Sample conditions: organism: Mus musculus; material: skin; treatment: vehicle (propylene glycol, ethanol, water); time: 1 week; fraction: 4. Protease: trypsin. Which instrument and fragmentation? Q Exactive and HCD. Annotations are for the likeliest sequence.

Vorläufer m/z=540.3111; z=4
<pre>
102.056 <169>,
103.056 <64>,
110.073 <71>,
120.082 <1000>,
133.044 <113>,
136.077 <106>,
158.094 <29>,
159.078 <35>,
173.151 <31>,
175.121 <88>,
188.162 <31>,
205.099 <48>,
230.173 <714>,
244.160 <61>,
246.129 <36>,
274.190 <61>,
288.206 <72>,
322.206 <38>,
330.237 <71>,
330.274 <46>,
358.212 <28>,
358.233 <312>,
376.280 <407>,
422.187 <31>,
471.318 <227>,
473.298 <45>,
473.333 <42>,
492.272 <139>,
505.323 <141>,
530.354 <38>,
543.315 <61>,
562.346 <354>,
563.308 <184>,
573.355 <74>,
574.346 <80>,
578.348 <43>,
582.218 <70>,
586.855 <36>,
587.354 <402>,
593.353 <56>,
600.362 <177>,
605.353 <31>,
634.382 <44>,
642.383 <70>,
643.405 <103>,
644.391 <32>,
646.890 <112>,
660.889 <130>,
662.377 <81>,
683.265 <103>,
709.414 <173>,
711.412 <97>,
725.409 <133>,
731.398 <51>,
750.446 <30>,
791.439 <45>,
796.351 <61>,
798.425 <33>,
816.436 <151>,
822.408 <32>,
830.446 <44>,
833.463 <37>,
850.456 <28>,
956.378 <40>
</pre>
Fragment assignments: y1 at 376.280, y2 at 505.323, y3 at 562.346, y4 at 709.414, y10^3+ at 563.308, b1 at 358.233, b2 at 471.318, b3 at 600.362, b5 at 816.436, b6^2+ at 587.354, b7^2+ at 660.889, b8^2+ at 725.409, y2-H2O^2+ at 244.160, b5-H2O at 798.425, b6-H2O^2+ at 578.348, a1 at 330.237, int FG at 205.099, int DK[TMT6plex] at 473.298, int TDK[TMT6plex] at 574.346, int K[TMT6plex]FE at 634.382, imm(E) at 102.056, imm(F) at 120.082, cleaved tag at 230.173
Hits:
1) [TMT6plex]-QLETDK[TMT6plex]FEFGEK[TMT6plex], probability 0.99
Modifications: a TMT 6/10/11-plex tag on the N-terminus, a TMT 6/10/11-plex tag on K6 and a TMT 6/10/11-plex tag on K12; Elemental formula: C90[13C]12H159N18[15N]3O29; Calculated mass: 2157.1926 Da; Intensity explained: 68%; Order not fixed by the main ion series: T4-D5